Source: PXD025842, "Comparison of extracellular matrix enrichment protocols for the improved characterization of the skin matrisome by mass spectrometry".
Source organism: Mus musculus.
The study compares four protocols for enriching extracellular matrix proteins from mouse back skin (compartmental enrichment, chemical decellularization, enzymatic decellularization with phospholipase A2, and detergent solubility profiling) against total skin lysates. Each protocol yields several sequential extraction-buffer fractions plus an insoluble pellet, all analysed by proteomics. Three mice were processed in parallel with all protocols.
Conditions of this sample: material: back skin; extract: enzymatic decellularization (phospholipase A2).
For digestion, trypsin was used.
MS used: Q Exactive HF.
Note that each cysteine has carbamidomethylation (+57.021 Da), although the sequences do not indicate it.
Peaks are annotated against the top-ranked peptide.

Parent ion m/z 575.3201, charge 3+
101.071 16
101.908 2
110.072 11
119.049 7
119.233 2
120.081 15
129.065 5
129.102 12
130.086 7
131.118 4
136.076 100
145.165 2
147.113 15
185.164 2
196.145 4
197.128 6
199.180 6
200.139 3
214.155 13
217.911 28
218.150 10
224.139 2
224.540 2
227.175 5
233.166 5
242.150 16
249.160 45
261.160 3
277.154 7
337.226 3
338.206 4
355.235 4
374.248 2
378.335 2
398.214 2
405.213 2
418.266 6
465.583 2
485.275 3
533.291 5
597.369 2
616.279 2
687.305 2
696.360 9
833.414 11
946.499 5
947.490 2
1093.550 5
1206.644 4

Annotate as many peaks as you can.
147.113: y1
218.150: y2
418.266: y4
533.291: y5
696.360: y6
833.414: y7
946.499: y8
1206.644: y10
277.154: b2
405.213: b3
129.102: y1-H2O
130.086: y1-NH3
200.139: y2-H2O
249.160: a2
199.180: int II-CO
214.155: int LQ-CO
227.175: int II
233.166: int IF-CO
242.150: int LQ
261.160: int IF
355.235: int LQI
101.071: immonium Q
110.072: immonium H
120.081: immonium F
136.076: immonium Y

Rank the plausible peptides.
YLQIIFLHYN[Deamidated]SIAK [firm]

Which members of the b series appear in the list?
b2 and b3.